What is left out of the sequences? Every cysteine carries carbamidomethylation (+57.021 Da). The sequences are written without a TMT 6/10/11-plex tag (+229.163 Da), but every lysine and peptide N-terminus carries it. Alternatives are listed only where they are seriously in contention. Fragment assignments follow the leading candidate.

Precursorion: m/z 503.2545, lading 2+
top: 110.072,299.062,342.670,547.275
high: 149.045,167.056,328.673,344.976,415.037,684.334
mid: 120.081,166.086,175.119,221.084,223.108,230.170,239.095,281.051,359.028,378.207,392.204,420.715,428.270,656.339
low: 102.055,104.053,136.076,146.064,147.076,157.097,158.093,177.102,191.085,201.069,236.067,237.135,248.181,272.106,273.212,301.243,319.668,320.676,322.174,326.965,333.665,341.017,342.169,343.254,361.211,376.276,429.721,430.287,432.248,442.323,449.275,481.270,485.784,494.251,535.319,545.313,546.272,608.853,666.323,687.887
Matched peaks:
mz,ion
166.086,y1
223.108,y2
322.174,y3
361.211,b1
432.248,b2
547.275,b3
684.334,b4
342.670,b4++
392.204,b5++
420.715,b6++
666.323,b4-H2O
333.665,b4-H2O++
656.339,a4
494.251,p-H2O++
157.097,int. VG
237.135,int. HV
104.053,immonium M
110.072,immonium H
120.081,immonium F
230.170,cleaved tag
Shortlist:
1. MADHVGF	0.95
PTMs: only the fixed ones; Calculated mass: 1004.4952 Da; Precursor error: -0.8 ppm; Intensity explained: 44%; Residues whose order the peaks leave open: none

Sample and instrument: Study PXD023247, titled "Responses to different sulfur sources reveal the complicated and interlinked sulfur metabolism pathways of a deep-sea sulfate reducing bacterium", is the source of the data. Sample origin: Oceanidesulfovibrio marinus. The sample: run type: fraction series; strain: CS1; material: cells. Protease for the digest: trypsin. Spectra were acquired by HCD fragmentation; the instrument was Q Exactive Plus.